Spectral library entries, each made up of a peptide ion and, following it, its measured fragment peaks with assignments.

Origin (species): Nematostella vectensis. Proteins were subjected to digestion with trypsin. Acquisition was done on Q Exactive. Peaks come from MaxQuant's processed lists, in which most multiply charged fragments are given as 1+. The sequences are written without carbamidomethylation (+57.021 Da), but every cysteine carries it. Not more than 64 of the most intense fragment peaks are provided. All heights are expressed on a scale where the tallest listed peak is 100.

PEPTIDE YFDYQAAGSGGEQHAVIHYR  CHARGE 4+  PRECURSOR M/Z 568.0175
<peaks>
173.129/4.1%
175.119/10.2% y1
183.113/4.9%
187.144/25.6%
193.098/3.4%
201.123/14.4%
215.138/8.5%
233.165/37.9%
251.102/6.6%
261.160/8.6%
263.102/4.0% internal FD
275.208/7.2%
283.144/12.4% a2
292.128/6.3% internal YQ
303.178/10.8%
320.123/7.0%
359.148/3.7%
363.167/3.8% internal YQA
375.236/4.3%
391.200/4.7%
426.165/13.3% b3
448.247/4.1% y7 2+
469.250/3.7%
475.241/13.4% y3
503.272/3.8%
562.772/3.5%
564.298/9.0%
588.330/11.2% y4
589.321/3.9%
601.330/19.1%
605.308/4.0% y10 2+
606.254/3.9%
607.318/7.4%
621.264/8.6%
666.400/3.6%
679.339/4.5%
680.365/3.3%
687.407/6.6%
696.843/6.5% y13-H2O 2+
716.361/13.9%
717.287/5.7% b5
727.363/17.6%
758.435/13.8% y6
788.327/5.9% b6
826.424/11.8%
895.486/7.3% y7
918.433/4.7%
919.434/35.8%
954.489/6.9%
1006.527/8.7% y8-NH3
1025.527/11.6%
1130.497/9.2%
1134.582/11.2% y9-H2O
1213.605/12.0%
1266.637/18.7% y11
1312.680/9.4%
1353.663/13.0% y12
1371.645/13.8%
1393.667/9.6% y13-NH3
1410.683/100.0% y13
1423.703/14.3%
1441.710/35.1%
1481.723/21.4% y14
1552.772/18.2% y15
</peaks>
Reliability: 99%